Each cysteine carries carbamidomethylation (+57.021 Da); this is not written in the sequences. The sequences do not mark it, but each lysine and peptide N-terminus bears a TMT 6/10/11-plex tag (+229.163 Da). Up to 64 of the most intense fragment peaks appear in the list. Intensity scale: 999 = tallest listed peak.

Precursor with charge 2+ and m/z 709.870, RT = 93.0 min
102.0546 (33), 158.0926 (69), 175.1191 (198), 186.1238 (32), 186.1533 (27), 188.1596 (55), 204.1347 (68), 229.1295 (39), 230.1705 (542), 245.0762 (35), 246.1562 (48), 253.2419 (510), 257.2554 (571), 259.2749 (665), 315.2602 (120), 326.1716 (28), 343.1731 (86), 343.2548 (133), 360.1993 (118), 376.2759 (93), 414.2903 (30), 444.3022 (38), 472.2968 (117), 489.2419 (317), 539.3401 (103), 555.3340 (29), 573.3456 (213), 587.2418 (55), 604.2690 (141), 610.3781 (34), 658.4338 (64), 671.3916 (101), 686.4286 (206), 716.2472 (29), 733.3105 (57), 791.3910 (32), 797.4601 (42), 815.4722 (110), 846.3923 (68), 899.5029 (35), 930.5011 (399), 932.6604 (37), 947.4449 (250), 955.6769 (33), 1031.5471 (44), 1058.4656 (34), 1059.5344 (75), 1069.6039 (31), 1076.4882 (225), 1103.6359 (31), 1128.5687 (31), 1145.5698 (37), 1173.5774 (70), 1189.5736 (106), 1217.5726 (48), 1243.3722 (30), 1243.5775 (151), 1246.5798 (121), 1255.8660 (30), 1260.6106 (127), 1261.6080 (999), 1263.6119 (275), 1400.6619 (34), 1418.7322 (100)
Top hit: IETLEDENAR, 99%
Modifications: only the fixed ones
Chemical formula: C56[13C]4H100N15[15N]O23
Explained intensity: 47%
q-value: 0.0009
Source protein: Uncharacterized protein (MGAL_10B077567, A0A8B6HIW0)
Protein positions: 205-214
Neutral mass: 1417.725 Da
Annotated peaks: 102.0546 [E immonium] | 158.0926 [y1-NH3] | 175.1191 [y1] | 229.1295 [y2-NH3] | 230.1705 [intact tag] | 246.1562 [y2] | 315.2602 [a1] | 343.1731 [y3-NH3] | 343.2548 [b1] | 360.1993 [y3] | 444.3022 [a2] | 472.2968 [b2] | 489.2419 [y4] | 555.3340 [b3-H2O] | 573.3456 [b3] | 587.2418 [y5-NH3] | 604.2690 [y5] | 658.4338 [a4] | 686.4286 [b4] | 733.3105 [y6] | 797.4601 [b5-H2O] | 815.4722 [b5] | 846.3923 [y7] | 930.5011 [b6] | 947.4449 [y8] | 1031.5471 [a7] | 1059.5344 [b7] | 1076.4882 [y9] | 1173.5774 [b8] | 1418.7322 [parent]

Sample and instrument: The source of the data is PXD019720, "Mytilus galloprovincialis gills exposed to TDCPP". The specimen is from Mytilus galloprovincialis. Sample conditions: run type: fraction series; material: gills; mixed conditions: control, solvent control (acetone) and TDCPP 10 µg/L at 7 and 28 days; extract: high pH reversed-phase peptide fraction; fraction: fraction 1. Proteolytic enzyme: trypsin. The mass spectrometer was LTQ Orbitrap Elite.